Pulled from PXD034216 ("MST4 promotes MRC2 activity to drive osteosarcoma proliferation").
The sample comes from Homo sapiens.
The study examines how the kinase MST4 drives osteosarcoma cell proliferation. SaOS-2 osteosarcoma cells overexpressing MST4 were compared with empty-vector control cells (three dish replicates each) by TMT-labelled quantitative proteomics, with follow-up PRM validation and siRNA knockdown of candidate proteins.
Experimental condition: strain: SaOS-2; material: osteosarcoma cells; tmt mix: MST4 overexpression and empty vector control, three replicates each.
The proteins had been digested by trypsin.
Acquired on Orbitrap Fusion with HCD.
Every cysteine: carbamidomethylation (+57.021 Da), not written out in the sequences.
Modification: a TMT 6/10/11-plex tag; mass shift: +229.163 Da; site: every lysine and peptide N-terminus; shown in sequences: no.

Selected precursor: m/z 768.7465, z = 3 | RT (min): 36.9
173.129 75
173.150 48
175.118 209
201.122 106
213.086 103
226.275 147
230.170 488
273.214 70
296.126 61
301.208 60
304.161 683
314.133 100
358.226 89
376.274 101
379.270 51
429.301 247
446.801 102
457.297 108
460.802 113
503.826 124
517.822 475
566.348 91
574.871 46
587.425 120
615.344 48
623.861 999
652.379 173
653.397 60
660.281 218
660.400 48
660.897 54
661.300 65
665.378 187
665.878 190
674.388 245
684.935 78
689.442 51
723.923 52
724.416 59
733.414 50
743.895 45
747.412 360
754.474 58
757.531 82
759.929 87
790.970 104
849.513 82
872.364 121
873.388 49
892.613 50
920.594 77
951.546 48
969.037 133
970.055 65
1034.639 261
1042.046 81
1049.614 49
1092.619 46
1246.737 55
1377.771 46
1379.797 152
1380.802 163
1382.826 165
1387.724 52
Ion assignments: y2 304.161; cleaved tag 230.170; precursor-CH4SO+++ 747.412; a3 429.301; y1 175.118; y8 872.364; b3 457.297; b2 358.226; a1 273.214; b1 301.208; y11 1387.724; y12++ 743.895
Suggested sequence: AGVM(ox)LTVGTKPDGSPDER
Probability correct: 90%
Modified residues: oxidation on M4 | Formula: C92[13C]8H168N24[15N]2O33S | Calculated mass: 2303.2197 Da | Precursor mass error: -0.9 ppm | Bond coverage: 8 of 17